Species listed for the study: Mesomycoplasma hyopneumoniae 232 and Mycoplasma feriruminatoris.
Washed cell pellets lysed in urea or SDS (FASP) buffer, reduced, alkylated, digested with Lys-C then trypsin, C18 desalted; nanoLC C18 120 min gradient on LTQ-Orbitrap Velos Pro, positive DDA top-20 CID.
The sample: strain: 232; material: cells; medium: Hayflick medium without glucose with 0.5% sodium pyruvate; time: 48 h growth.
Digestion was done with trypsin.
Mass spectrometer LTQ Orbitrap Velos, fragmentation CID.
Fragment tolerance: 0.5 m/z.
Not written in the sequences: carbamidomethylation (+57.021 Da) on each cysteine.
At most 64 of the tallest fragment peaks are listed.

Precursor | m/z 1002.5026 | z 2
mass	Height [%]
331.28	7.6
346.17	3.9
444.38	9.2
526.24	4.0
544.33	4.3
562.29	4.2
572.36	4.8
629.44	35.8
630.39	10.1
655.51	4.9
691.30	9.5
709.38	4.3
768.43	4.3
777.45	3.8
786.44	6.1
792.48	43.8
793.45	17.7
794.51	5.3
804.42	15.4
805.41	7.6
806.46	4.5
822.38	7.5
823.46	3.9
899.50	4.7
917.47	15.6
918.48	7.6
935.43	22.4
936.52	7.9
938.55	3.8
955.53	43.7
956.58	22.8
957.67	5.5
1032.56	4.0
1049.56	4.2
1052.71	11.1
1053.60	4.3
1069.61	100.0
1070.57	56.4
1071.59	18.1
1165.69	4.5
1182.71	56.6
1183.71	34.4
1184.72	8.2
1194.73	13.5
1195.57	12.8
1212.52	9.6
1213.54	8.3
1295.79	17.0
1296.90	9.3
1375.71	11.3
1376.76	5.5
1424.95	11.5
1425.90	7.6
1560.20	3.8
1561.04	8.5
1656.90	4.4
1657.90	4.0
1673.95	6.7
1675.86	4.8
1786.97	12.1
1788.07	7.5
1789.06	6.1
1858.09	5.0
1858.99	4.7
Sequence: EFSSEELLNYYGQLLAK
Reliability: 0.99
Mods: none
Chemical formula: C92H138N20O30
Calculated monoisotopic mass: 2002.9888 Da
Error: +0.9 ppm
Backbone bonds with an ion: 12 of 16
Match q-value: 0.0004
Protein match: Enolase (eno, Q601S2)
Neutral mass: 2002.991 Da
Order not fixed by the main ion series: E1-S4, A16-K17
What each peak is: 331.28 -> y3; 444.38 -> y4; 572.36 -> y5; 629.44 -> y6; 792.48 -> y7; 955.53 -> y8; 1069.61 -> y9; 1182.71 -> y10; 1295.79 -> y11; 1424.95 -> y12; 777.45 -> y13++; 709.38 -> b6; 822.38 -> b7; 935.43 -> b8; 1049.56 -> b9; 1212.52 -> b10; 1375.71 -> b11; 1673.95 -> b14; 1786.97 -> b15; 938.55 -> y8-NH3; 1165.69 -> y10-NH3; 768.43 -> y13-H2O++; 346.17 -> b3-H2O; 562.29 -> b5-H2O; 691.30 -> b6-H2O; 804.42 -> b7-H2O; 917.47 -> b8-H2O; 1032.56 -> b9-NH3; 1656.90 -> b14-NH3; 630.39 -> y6 13C; 793.45 -> y7 13C; 823.46 -> b7 13C; 936.52 -> b8 13C; 956.58 -> y8 13C; 1070.57 -> y9 13C; 1183.71 -> y10 13C; 1213.54 -> b10 13C; 1296.90 -> y11 13C; 1376.76 -> b11 13C; 1425.90 -> y12 13C; 1657.90 -> b14-NH3 13C; 1788.07 -> b15 13C